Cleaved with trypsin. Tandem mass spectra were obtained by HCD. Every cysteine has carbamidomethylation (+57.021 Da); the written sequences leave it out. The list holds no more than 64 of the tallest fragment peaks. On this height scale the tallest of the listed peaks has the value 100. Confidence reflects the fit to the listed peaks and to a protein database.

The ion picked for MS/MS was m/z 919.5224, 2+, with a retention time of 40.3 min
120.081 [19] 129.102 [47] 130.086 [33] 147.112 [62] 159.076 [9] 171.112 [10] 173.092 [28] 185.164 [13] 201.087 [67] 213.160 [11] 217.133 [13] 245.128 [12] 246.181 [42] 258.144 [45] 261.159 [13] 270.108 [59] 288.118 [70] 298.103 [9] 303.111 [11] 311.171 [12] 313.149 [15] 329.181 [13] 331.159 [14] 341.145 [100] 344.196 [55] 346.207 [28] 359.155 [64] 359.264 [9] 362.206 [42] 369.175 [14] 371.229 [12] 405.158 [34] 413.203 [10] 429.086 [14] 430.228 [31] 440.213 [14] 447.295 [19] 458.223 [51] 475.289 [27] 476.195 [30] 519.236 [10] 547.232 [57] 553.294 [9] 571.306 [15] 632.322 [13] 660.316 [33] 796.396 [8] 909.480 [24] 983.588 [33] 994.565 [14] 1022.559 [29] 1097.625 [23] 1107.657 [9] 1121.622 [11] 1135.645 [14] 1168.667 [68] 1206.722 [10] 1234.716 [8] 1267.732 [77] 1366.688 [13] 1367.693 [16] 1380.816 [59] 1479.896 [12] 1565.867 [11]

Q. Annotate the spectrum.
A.
- 147.112: y1
- 246.181: y2
- 359.264: y3
- 983.588: y8
- 1097.625: y9
- 1168.667: y10
- 1267.732: y11
- 1380.816: y12
- 1479.896: y13
- 201.087: b2
- 288.118: b3
- 359.155: b4
- 458.223: b5
- 571.306: b6
- 1366.688: b13
- 129.102: y1-H2O
- 130.086: y1-NH3
- 270.108: b3-H2O
- 341.145: b4-H2O
- 440.213: b5-H2O
- 553.294: b6-H2O
- 173.092: a2
- 331.159: a4
- 430.228: a5
- 159.076: internal SA
- 171.112: internal AV
- 185.164: internal VI-CO
- 213.160: internal VI
- 258.144: internal SAV
- 371.229: internal SAVI
- 1367.693: b13 13C

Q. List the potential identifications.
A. AESAVIVANPREEIIVK, high, 99%